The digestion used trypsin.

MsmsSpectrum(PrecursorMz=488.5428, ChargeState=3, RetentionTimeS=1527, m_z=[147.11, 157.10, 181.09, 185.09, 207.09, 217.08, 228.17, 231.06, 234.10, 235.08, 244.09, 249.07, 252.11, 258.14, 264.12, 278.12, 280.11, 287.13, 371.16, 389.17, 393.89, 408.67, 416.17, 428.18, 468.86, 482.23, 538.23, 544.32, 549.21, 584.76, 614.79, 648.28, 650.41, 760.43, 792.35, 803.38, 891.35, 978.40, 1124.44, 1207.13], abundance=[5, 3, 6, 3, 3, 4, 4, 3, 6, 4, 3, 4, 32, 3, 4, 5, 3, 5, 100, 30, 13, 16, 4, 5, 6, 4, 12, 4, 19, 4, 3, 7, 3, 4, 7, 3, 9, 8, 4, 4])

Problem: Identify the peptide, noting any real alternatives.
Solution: HNHPSNEVKGDDD, near certain

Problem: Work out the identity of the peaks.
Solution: 157.10 is internal PS-CO | 185.09 is internal PS | 228.17 is internal VK | 231.06 is y2-H2O+ | 234.10 is b2-H2O+ | 235.08 is b2-NH3+ | 244.09 is internal NE | 249.07 is y2+ | 252.11 is b2+ | 278.12 is b5-H2O++ | 287.13 is b5++ | 371.16 is b3-H2O+ | 389.17 is b3+ | 408.67 is b7++ | 416.17 is internal KGDD | 428.18 is internal PSNE | 538.23 is y10++ | 549.21 is y5+ | 648.28 is y6+ | 891.35 is y8+ | 978.40 is y9+

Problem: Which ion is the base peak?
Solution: The peak at m/z 371.16 is the ion b3-H2O+, which here means the first 3 residues (HNH), charge 1+ after loss of water.